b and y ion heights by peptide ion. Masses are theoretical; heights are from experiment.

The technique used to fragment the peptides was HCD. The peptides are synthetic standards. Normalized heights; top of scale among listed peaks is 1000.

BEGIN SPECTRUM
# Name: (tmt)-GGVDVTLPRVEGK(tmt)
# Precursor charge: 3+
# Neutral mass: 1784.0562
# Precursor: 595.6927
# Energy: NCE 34
287.19=20 (b1),
344.21=20 (b2),
376.28=30 (y1),
433.30=140 (y2),
443.28=40 (b3),
457.78=90 (y6^2),
514.33=40 (y7^2),
558.31=530 (b4),
562.34=100 (y3),
562.83=90 (b9^2),
564.85=30 (y8^2),
612.37=10 (b10^2),
614.38=1000 (y9^2),
657.38=70 (b5),
661.41=110 (y4),
671.90=40 (y10^2),
676.89=80 (b11^2),
721.43=10 (y11^2),
749.94=30 (y12^2),
758.42=130 (b6),
871.51=70 (b7)
END SPECTRUM

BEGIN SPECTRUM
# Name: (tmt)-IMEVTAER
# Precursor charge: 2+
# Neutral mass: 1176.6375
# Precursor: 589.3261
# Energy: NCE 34
175.12=1000 (y1),
304.16=30 (y2),
343.25=420 (b1),
474.29=170 (b2),
476.25=40 (y4),
575.31=360 (y5),
603.34=530 (b3),
702.41=380 (b4),
704.36=140 (y6),
803.45=410 (b5),
835.40=670 (y7),
874.49=270 (b6),
1003.53=470 (b7)
END SPECTRUM

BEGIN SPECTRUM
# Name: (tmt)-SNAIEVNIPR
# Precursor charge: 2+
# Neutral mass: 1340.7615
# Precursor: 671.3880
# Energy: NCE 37
175.12=250 (y1),
272.17=500 (y2),
317.20=220 (b1),
385.26=100 (y3),
431.25=240 (b2),
499.30=100 (y4),
502.28=540 (b3),
598.37=410 (y5),
615.37=450 (b4),
727.41=180 (y6),
744.41=1000 (b5),
840.49=160 (y7),
843.48=440 (b6),
911.53=180 (y8),
957.52=830 (b7),
1025.57=210 (y9),
1070.60=150 (b8)
END SPECTRUM

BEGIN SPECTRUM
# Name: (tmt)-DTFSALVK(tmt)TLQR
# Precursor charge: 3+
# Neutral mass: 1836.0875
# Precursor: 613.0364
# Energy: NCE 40
175.12=1000 (y1),
303.18=110 (y2),
345.20=490 (b1),
416.26=90 (y3),
437.79=50 (y5^2),
446.24=210 (b2),
487.32=70 (y6^2),
517.31=140 (y4),
543.86=60 (y7^2),
579.38=50 (y8^2),
593.31=140 (b3),
622.90=100 (y9^2),
660.90=250 (b8^2),
680.35=180 (b4),
696.43=70 (y10^2),
711.42=150 (b9^2),
746.96=200 (y11^2),
751.38=310 (b5),
767.97=70 (b10^2),
832.00=170 (b11^2),
864.47=170 (b6),
874.57=70 (y5),
963.53=80 (b7),
973.64=60 (y6),
1086.72=40 (y7),
1157.76=30 (y8),
1244.79=40 (y9)
END SPECTRUM